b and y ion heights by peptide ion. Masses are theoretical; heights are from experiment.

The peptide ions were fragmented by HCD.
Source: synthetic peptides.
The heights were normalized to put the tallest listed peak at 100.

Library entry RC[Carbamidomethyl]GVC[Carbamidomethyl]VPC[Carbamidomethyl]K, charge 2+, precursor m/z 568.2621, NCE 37
147.113	23	y1
237.118	2	b4++
307.143	54	y2
317.133	16	b5++
366.668	2	b6++
374.160	3	b3
404.196	100	y3
415.194	1	b7++
473.229	30	b4
503.265	4	y4
633.260	78	b5
732.328	95	b6
829.381	2	b7
989.411	9	b8

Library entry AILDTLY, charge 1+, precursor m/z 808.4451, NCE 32
182.081	5	y1
185.128	100	b2
295.165	30	y2
298.213	41	b3
396.213	5	y3
413.239	27	b4
514.287	74	b5
627.371	7	b6

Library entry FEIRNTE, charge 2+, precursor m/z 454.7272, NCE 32
148.060	9	y1
277.118	17	b2
519.252	16	y4
546.303	3	b4
632.336	100	y5
660.346	7	b5
761.394	55	b6

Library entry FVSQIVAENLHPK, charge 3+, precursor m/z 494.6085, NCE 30
147.113	23	y1
191.116	2	y3++
244.166	50	y2
247.144	42	b2
304.679	2	y5++
334.176	4	b3
369.201	2	y6++
381.224	19	y3
404.719	10	y7++
454.253	6	y8++
462.235	29	b4
494.309	49	y4
510.795	7	y9++
574.825	2	y10++
575.319	25	b5
608.352	24	y5
618.341	21	y11++
619.830	3	b11++
667.875	6	y12++
674.387	3	b6
737.394	35	y6
808.431	100	y7
907.500	59	y8
1020.584	26	y9

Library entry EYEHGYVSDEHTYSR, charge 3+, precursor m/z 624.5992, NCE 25
175.119	6	y1
262.151	5	y2
293.113	11	b2
332.164	43	y5++
396.685	99	y6++
422.156	8	b3
425.214	23	y3
454.199	11	y7++
497.715	31	y8++
526.262	54	y4
547.249	27	y9++
559.215	19	b4
616.236	6	b5
628.781	10	y10++
657.291	100	y11++
663.321	19	y5
673.768	25	b11++
724.292	9	b12++
725.821	74	y12++
779.299	10	b6
790.342	39	y13++
792.363	8	y6
878.368	7	b7
907.390	6	y7
994.422	17	y8
1080.427	44	b9
1209.469	15	b10
1313.576	4	y11